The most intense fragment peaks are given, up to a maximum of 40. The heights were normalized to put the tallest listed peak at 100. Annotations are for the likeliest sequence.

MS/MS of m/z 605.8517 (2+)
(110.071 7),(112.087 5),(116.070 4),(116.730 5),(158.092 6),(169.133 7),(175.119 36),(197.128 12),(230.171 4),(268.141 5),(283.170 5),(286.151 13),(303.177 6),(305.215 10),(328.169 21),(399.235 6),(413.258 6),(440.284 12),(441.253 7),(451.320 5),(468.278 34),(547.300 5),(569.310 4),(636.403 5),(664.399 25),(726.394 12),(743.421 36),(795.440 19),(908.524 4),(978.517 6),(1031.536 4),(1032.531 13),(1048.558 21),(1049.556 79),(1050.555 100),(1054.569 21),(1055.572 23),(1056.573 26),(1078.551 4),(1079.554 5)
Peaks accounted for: 175.119 y1 +R; 303.177 y2 +Q; 547.300 y4 +MI; 743.421 y6 +PV; 468.278 b1 +(tmtpro)-Y; 664.399 b3 +PV; 795.440 b4 +M; 908.524 b5 +I; 158.092 y1-NH3; 286.151 y2-NH3; 399.235 y3-NH3; 726.394 y6-NH3; 440.284 a1; 636.403 a3; 328.169 int PVM; 441.253 int PVMI; 569.310 int PVMIQ; 112.087 imm(R-NH3); 305.215 tag ion
ID: (tmtpro)-YPVMIQR [high]
Modified residues: a TMTpro tag on the N-terminus; Molecular formula: C49[13C]7H92N12[15N]2O13S; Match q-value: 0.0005; Order not fixed by the main ion series: P2-V3

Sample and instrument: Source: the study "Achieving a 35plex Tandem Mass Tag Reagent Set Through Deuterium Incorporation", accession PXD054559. Sample source (organism): Homo sapiens. Digestion enzyme: trypsin. How were the ions fragmented? By HCD.